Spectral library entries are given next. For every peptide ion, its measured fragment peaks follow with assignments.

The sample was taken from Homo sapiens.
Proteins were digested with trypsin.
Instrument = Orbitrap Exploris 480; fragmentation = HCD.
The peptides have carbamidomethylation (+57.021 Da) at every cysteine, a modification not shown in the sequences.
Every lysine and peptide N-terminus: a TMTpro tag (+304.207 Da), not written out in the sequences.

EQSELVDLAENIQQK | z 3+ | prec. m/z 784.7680
<pre>
add_peak(110.071, 63)
add_peak(120.081, 31)
add_peak(122.842, 29)
add_peak(136.076, 31)
add_peak(173.092, 28) AE-CO internal
add_peak(183.113, 37)
add_peak(185.128, 46) LA internal
add_peak(185.165, 28) LV-CO internal
add_peak(199.071, 56) SE-H2O internal
add_peak(200.139, 90) NI-CO internal
add_peak(201.087, 111) AE internal
add_peak(201.123, 61) DL-CO internal
add_peak(213.160, 34) LV internal
add_peak(215.103, 45) VD internal
add_peak(217.082, 29) SE internal
add_peak(226.082, 51) EN-H2O internal
add_peak(228.134, 38) NI internal
add_peak(229.118, 85) DL internal
add_peak(230.170, 175)
add_peak(240.098, 35)
add_peak(244.093, 62) EN internal
add_peak(294.145, 40)
add_peak(300.156, 48) DLA internal
add_peak(305.215, 151) tag ion
add_peak(315.130, 60) AEN internal
add_peak(316.172, 73)
add_peak(328.187, 138) LVD internal
add_peak(337.195, 33)
add_peak(339.166, 31) ENI-H2O internal
add_peak(345.217, 88)
add_peak(357.177, 28) ENI internal
add_peak(380.694, 176)
add_peak(388.288, 103)
add_peak(389.699, 107)
add_peak(428.214, 34) LAEN internal
add_peak(434.257, 137) b1
add_peak(437.235, 28)
add_peak(446.241, 246)
add_peak(451.320, 570) y1
add_peak(495.775, 162)
add_peak(553.289, 43)
add_peak(561.369, 46) y2-H2O
add_peak(562.316, 184) b2
add_peak(562.352, 141) y2-NH3
add_peak(579.379, 336) y2
add_peak(631.338, 75) b3-H2O
add_peak(649.348, 143) b3
add_peak(672.398, 33)
add_peak(689.428, 85) y3-H2O
add_peak(690.410, 239) y3-NH3
add_peak(707.438, 288) y3
add_peak(750.395, 58) a4
add_peak(760.380, 65) b4-H2O
add_peak(777.388, 37)
add_peak(778.390, 999) b4
add_peak(820.522, 72) y4
add_peak(863.481, 52) a5
add_peak(891.474, 593) b5
add_peak(934.565, 47) y5
add_peak(990.543, 202) b6
add_peak(1063.608, 30) y6
add_peak(1105.571, 639) b7
add_peak(1218.654, 75) b8
add_peak(1289.692, 40) b9
</pre>
How sure: confident, 99%

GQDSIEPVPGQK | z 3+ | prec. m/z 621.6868
<pre>
add_peak(110.071, 90)
add_peak(116.071, 42)
add_peak(136.076, 44)
add_peak(155.081, 203) PG internal
add_peak(158.092, 46)
add_peak(169.133, 456) PV-CO internal
add_peak(172.108, 43)
add_peak(173.128, 34)
add_peak(175.119, 141)
add_peak(197.128, 96) PV internal
add_peak(209.092, 56) EP-H2O internal
add_peak(227.103, 42) EP internal
add_peak(230.170, 239)
add_peak(243.134, 36) IE internal
add_peak(255.145, 57)
add_peak(281.188, 77)
add_peak(281.679, 83) y2-NH3^2
add_peak(283.140, 97) PGQ internal
add_peak(290.192, 41) y2^2
add_peak(303.164, 41)
add_peak(305.214, 187) tag ion
add_peak(337.675, 95)
add_peak(346.680, 71)
add_peak(358.716, 87) y4-NH3^2
add_peak(362.236, 116) b1
add_peak(367.230, 575) y4^2
add_peak(380.220, 57)
add_peak(388.288, 113)
add_peak(394.218, 42)
add_peak(450.317, 36)
add_peak(451.320, 559) y1
add_peak(490.295, 149) b2
add_peak(504.290, 43)
add_peak(562.350, 88) y2-NH3
add_peak(578.335, 41)
add_peak(579.378, 221) y2
add_peak(605.321, 474) b3
add_peak(619.374, 83) y3-NH3
add_peak(636.400, 728) y3
add_peak(664.308, 39)
add_peak(664.359, 73) a4
add_peak(674.343, 350) b4-H2O
add_peak(691.351, 48)
add_peak(692.353, 859) b4
add_peak(732.449, 61)
add_peak(733.453, 999) y4
add_peak(777.442, 192) a5
add_peak(787.427, 83) b5-H2O
add_peak(805.437, 356) b5
add_peak(822.422, 44)
add_peak(869.396, 34)
add_peak(906.485, 102) a6
add_peak(916.468, 34) b6-H2O
add_peak(933.477, 45)
add_peak(934.480, 754) b6
add_peak(1031.532, 82) b7
add_peak(1071.483, 44)
add_peak(1085.530, 49)
add_peak(1086.538, 80)
add_peak(1087.514, 103)
add_peak(1088.503, 145)
add_peak(1089.508, 227)
add_peak(1102.605, 40) a8
add_peak(1130.602, 51) b8
</pre>
How sure: confident, 99%

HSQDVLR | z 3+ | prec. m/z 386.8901
<pre>
add_peak(110.071, 768) immonium H
add_peak(112.087, 84) immonium R-NH3
add_peak(115.087, 65)
add_peak(116.071, 64)
add_peak(120.069, 42)
add_peak(151.096, 28)
add_peak(156.113, 47)
add_peak(158.092, 128) y1-NH3
add_peak(167.092, 33)
add_peak(173.150, 29)
add_peak(175.119, 574) y1
add_peak(181.061, 28)
add_peak(187.108, 35) DV-CO internal
add_peak(207.141, 51)
add_peak(207.643, 999)
add_peak(215.103, 37) DV internal
add_peak(216.098, 51) SQ internal
add_peak(221.640, 296) b1^2
add_peak(226.082, 35)
add_peak(226.119, 28)
add_peak(230.170, 48)
add_peak(242.154, 31)
add_peak(244.093, 30) QD internal
add_peak(246.156, 27)
add_peak(248.194, 55)
add_peak(251.159, 51)
add_peak(256.151, 44) b2-H2O^2
add_peak(259.164, 39)
add_peak(260.160, 51)
add_peak(264.664, 56)
add_peak(265.156, 37) b2^2
add_peak(271.176, 101) y2-NH3
add_peak(273.670, 42)
add_peak(288.203, 132) y2
add_peak(304.211, 27)
add_peak(304.230, 32)
add_peak(305.214, 316) tag ion
add_peak(320.181, 32) b3-H2O^2
add_peak(322.241, 37)
add_peak(331.125, 98) SQD internal
add_peak(333.164, 44)
add_peak(343.160, 26) QDV internal
add_peak(347.162, 36)
add_peak(359.241, 27)
add_peak(370.730, 50)
add_peak(377.694, 42) b4-H2O^2
add_peak(414.278, 131) a1
add_peak(418.722, 50)
add_peak(419.257, 62)
add_peak(420.241, 32)
add_peak(442.273, 169) b1
add_peak(451.320, 36)
add_peak(485.271, 46) y4-NH3
add_peak(494.275, 53)
add_peak(502.299, 236) y4
add_peak(502.788, 102)
add_peak(511.295, 31) b2-H2O
add_peak(529.306, 45) b2
add_peak(584.351, 128)
add_peak(613.330, 145) y5-NH3
add_peak(630.357, 93) y5
add_peak(700.362, 28) y6-NH3
add_peak(717.389, 243) y6
add_peak(727.372, 31)
</pre>
How sure: probable, 95%